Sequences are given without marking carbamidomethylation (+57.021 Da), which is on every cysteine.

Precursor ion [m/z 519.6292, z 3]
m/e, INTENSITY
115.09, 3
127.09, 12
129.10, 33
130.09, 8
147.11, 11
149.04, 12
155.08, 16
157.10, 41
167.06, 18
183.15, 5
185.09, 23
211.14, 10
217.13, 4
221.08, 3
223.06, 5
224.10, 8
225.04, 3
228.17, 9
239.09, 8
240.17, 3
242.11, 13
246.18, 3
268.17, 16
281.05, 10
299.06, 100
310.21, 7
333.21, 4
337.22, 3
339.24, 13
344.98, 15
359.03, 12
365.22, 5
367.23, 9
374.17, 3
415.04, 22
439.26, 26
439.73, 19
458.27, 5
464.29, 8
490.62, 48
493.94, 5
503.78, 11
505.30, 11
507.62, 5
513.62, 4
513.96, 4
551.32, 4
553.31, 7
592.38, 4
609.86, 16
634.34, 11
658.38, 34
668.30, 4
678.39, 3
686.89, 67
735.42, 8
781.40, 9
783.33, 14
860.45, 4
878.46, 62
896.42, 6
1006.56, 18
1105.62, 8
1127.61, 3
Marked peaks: 147.11 y1, 246.18 y2, 333.21 y3, 505.30 y5, 634.34 y6, 781.40 y7, 878.46 y8, 439.73 y8²⁺, 1006.56 y9, 503.78 y9²⁺, 1105.62 y10, 553.31 y10²⁺, 609.86 y11²⁺, 658.38 y12²⁺, 439.26 y12³⁺, 686.89 y13²⁺, 458.27 y13³⁺, 735.42 y14²⁺, 490.62 y14³⁺, 185.09 b2, 242.11 b3, 551.32 b6, 129.10 y1-H2O, 130.09 y1-NH3, 228.17 y2-H2O, 860.45 y8-H2O, 224.10 b3-H2O, 157.10 a2, 513.62 parent-H2O³⁺, 127.09 internal-PG-CO, 155.08 internal-PG, 183.15 internal-PL-CO, 211.14 internal-PL, 268.17 internal-GPL, 310.21 internal-PLV, 365.22 internal-PGPL, 367.23 internal-GPLV, 374.17 internal-PFE, 464.29 internal-PGPLV, 592.38 internal-PGPLVK, 513.96 parent-H2O³⁺ 13C
Proposed peptide: SPGPLVKPFETASVK (confidence 0.99)
Formula: C72H117N17O21
Error: +3.1 ppm
Share of listed intensity explained: 69%
Cleavages seen: 13 of 14
Protein: Homeobox protein MSX-2 (MSX2, P35548)
Protein's organism: Homo sapiens
Residues whose order the peaks leave open: T11-A12

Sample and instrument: Derived from Homo sapiens. Fragmentation was carried out by HCD.